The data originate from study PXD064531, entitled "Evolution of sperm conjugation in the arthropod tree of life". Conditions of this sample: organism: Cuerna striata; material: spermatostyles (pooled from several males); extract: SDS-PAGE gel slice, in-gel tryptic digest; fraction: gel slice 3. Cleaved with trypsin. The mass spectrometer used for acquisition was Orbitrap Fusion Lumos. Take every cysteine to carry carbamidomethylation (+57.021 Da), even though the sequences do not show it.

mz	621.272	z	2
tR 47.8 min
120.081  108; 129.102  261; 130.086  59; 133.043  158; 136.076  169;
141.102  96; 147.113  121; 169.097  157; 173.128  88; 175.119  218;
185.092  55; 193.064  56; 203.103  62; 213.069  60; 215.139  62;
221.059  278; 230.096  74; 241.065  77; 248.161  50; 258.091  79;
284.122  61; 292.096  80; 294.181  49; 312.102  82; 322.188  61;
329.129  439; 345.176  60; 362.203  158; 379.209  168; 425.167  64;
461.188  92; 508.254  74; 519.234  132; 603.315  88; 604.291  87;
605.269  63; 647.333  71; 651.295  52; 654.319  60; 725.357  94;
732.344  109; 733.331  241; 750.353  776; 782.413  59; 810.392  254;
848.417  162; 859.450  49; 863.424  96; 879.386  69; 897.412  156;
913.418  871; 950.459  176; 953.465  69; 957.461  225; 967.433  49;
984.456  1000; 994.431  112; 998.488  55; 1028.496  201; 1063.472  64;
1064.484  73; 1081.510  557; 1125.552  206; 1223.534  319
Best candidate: CPAYQNEFGR (99%)
Modified residues: only the fixed ones
Molecular formula: C53H76N16O17S
Intensity explained: 54%
Bonds covered: 7 of 9
Protein: Uncharacterized protein (g.33526, A0A1B6EZ02)
Measured neutral mass: 1240.529 Da
Order not fixed by the main ion series: Q5-N6, F8-G9
Interpreted peaks: 120.081: immonium F, 133.043: a_1, 136.076: immonium Y, 141.102: int PA-CO, 169.097: int PA, 175.119: y_1, 230.096: a_2, 258.091: b_2, 329.129: b_3, 379.209: y_3, 508.254: y_4, 604.291: y_5-H2O, 605.269: y_5-NH3, 732.344: y_6-H2O, 733.331: y_6-NH3, 750.353: y_6, 913.418: y_7, 967.433: y_8-NH3, 984.456: y_8, 1064.484: y_9-NH3, 1081.510: y_9